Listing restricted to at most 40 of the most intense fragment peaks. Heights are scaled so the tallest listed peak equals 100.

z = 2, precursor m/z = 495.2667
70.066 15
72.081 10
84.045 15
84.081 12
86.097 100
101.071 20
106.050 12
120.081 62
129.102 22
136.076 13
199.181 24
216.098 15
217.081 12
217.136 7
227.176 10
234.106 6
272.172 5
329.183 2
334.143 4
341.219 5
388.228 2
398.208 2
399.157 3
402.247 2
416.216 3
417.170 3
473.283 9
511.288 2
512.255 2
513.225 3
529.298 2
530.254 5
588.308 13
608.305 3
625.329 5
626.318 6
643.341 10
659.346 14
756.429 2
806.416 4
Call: ILNSTNIQS
Assignment confidence: 99%
PTMs: none | Formula: C41H72N12O16 | Theoretical neutral mass: 988.5189 Da | Cleavages seen: 6 of 8 | Source protein: Protein regulator of cytokinesis 1 (Prc1, Q99K43) | Organism: Mus musculus | Order not shown by the fragments: S4-T5
Fragment ions:
* 84.05 = immonium Q-NH3
* 86.10 = immonium L/I
* 101.07 = immonium Q
* 106.05 = y1+
* 199.18 = a2+
* 216.10 = y2-H2O+
* 217.08 = y2-NH3+
* 227.18 = b2+
* 234.11 = y2+
* 329.18 = y3-H2O+
* 341.22 = b3+
* 416.22 = LNST internal
* 417.17 = NSTN internal
* 511.29 = b5-H2O+
* 529.30 = b5+
* 625.33 = b6-H2O+
* 626.32 = b6-NH3+
* 643.34 = b6+
* 756.43 = b7+

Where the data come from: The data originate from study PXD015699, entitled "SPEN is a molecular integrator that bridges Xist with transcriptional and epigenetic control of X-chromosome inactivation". Origin (species): Mus musculus. The sample: material: nuclear extract; extract: GFP-trap immunoprecipitate. Enzyme: trypsin. The measurements used Q Exactive HF-X as the mass spectrometer and HCD for fragmentation.